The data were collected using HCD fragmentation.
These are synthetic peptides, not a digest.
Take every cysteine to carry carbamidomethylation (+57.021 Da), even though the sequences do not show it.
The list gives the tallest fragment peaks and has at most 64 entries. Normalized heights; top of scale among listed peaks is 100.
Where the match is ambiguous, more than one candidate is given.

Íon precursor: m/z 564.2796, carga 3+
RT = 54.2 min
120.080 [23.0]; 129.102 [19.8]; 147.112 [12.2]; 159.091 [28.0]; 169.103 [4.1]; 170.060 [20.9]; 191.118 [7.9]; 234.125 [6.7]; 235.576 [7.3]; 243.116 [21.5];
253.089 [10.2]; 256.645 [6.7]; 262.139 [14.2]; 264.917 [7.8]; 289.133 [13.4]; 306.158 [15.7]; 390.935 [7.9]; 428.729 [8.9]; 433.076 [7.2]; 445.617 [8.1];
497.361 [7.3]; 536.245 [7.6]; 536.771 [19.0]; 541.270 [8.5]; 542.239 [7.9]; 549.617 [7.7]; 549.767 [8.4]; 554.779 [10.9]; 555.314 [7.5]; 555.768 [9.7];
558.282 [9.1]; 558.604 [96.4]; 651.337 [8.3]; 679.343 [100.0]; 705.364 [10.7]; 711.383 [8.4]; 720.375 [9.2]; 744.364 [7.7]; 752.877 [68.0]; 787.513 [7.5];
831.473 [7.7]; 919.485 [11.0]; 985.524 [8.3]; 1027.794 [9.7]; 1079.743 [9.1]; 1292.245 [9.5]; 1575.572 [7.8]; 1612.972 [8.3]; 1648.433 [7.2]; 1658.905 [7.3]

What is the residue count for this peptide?
It contains 13 residues.

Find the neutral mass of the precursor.
The neutral mass is 1689.817 Da, from (m/z − 1.00728) × 3.

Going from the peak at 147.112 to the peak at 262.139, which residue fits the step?
The step is 115.027; aspartate (D) has residue mass 115.027 and matches it.

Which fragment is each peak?
120.08 = imm F, 129.10 = y_1-H2O, 147.11 = y_1, 159.09 = imm W, 262.14 = y_2, 289.13 = y_4^2, 306.16 = a_2, 558.28 = prec-H2O^3, 558.60 = prec-NH3^3, 679.34 = y_11^2, 744.36 = y_12-NH3^2, 752.88 = y_12^2, 919.49 = y_7

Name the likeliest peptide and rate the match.
WFGSFFTLKWEDK
How sure: 99%
Alternatives: none in contention

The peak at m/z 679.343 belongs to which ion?
The peak at m/z 679.343 is assigned to y_11^2, which represents the last 11 residues (GSFFTLKWEDK), charge 2+.

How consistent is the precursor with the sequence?
The theoretical m/z is 564.2803, which gives an error of -1.3 ppm.